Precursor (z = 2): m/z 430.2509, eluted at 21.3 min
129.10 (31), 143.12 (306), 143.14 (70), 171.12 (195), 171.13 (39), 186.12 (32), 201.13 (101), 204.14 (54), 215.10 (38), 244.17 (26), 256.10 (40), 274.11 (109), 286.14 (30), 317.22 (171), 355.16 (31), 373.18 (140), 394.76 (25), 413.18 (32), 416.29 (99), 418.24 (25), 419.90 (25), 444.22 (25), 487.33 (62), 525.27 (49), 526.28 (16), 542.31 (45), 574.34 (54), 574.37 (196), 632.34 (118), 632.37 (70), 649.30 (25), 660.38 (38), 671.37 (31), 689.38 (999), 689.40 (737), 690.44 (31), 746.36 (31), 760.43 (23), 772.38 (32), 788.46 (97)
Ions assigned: y2+ +GK at 204.14 | y3+ +L at 317.22 | y4+ +V at 416.29 | y5+ +A at 487.33 | y5++ at 244.17 | y6+ +S at 574.37 | y7+ +D at 689.38 | y8+ +V at 788.46 | b2+ +AV at 171.12 | b3+ +D at 286.14 | b4+ +S at 373.18 | b5+ +A at 444.22 | y1-H2O+ at 129.10 | y2-H2O+ at 186.12 | y7-H2O+ at 671.37 | b4-H2O+ at 355.16 | b6-H2O+ at 525.27 | a2+ at 143.12 | internal-VD at 215.10 | internal-DSA-H2O at 256.10 | internal-DSA at 274.11
Candidate peptides:
  AVDSAVLGK - 99%
Modified residues: none | Formula: C37H66N10O13 | Monoisotopic mass: 858.4811 Da | Precursor error: +7.2 ppm | Share of listed intensity explained: 64% | Backbone bonds with an ion: 7 of 8 | Precursor neutral mass: 858.487 Da | Residues the ladder does not order: G8-K9

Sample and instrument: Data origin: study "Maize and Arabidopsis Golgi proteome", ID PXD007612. Species listed for the study: Arabidopsis thaliana and Zea mays. Cleavage enzyme: trypsin. The instrument was TripleTOF 5600.